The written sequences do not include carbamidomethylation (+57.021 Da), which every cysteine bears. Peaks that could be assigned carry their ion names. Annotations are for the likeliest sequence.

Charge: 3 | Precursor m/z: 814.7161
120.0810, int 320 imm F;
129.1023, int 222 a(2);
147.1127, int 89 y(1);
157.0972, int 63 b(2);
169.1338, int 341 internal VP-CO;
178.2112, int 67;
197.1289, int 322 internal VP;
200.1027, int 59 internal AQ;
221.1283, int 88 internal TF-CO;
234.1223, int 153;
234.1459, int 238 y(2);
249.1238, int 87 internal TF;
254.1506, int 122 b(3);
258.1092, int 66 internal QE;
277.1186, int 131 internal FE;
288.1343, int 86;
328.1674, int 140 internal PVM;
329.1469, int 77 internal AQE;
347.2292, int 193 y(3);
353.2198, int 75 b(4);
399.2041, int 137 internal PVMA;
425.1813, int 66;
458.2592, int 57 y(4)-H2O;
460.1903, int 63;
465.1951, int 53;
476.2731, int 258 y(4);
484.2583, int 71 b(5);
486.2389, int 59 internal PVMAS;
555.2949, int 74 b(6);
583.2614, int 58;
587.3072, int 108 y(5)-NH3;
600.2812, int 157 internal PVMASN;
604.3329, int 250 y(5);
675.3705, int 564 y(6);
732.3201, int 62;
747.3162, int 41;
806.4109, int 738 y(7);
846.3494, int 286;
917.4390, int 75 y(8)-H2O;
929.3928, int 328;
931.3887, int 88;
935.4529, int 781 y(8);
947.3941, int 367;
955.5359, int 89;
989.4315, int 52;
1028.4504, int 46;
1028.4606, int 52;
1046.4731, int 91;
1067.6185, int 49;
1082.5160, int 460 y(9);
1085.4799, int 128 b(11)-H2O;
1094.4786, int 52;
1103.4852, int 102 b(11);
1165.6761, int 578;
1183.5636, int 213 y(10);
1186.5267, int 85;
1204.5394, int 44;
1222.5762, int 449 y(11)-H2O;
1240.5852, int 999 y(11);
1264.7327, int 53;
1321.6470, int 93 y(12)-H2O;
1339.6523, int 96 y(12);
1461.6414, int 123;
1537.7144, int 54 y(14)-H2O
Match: GVPVMASNMDTVGTFEMAQELSK
Certainty: 0.99
Molecular formula: C103H168N26O36S3
Monoisotopic mass: 2441.1277 Da
Mass error: -0.5 ppm
Source protein: GMP reductase (LOC113494314, A0A7E5VJD3)
Protein positions: 47-69
Stretches of unproven order: G1-V2, S7-T11

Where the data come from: The study covers Spodoptera frugiperda and Trichoplusia ni. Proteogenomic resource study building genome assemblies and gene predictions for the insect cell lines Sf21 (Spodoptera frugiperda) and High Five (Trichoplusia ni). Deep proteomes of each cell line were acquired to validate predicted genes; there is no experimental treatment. The sample: strain: High Five; material: cells; extract: tryptic peptides, high pH reversed-phase prefractionated; method: MaxQuant Andromeda peak list, HCD FTMS. enzyme=trypsin. Fragments with a clear isotope pattern were recalculated as singly charged ions.